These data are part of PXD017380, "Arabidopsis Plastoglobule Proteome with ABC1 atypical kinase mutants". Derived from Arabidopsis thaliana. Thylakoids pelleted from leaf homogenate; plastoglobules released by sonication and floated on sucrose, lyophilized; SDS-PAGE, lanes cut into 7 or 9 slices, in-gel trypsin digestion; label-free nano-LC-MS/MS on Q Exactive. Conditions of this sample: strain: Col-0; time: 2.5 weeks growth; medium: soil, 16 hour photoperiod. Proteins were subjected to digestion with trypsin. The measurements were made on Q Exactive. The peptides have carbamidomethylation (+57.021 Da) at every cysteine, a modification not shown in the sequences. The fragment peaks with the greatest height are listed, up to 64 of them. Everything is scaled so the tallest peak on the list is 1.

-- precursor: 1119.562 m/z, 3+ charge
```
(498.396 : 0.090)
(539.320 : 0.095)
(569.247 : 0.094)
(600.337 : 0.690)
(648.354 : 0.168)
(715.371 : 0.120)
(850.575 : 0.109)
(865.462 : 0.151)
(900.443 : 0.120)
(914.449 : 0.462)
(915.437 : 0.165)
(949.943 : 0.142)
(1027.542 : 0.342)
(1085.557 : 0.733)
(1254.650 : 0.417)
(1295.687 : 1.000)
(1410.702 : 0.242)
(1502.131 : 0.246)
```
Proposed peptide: LPGLASPDYLTGSLAGDNGFDPLGLAEDPENLK, 0.90
Formula: C149H230N36O52 | Monoisotopic mass: 3355.6460 Da | Bond coverage: 9 of 32 | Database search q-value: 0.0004 | Precursor neutral mass: 3355.664 Da | Cleavage: one end was not made by the enzyme | Residues the ladder does not order: L1-S6, P7-Y9, T11-F20, P22-L23, G24-L25, A26-E27, P29-K33
Peaks accounted for:
539.320 b6
600.337 y5
648.354 y12 2+
715.371 y6
914.449 b9
915.437 y8
1027.542 b10
1085.557 y10
1254.650 b13-H2O
1295.687 y12
1410.702 y13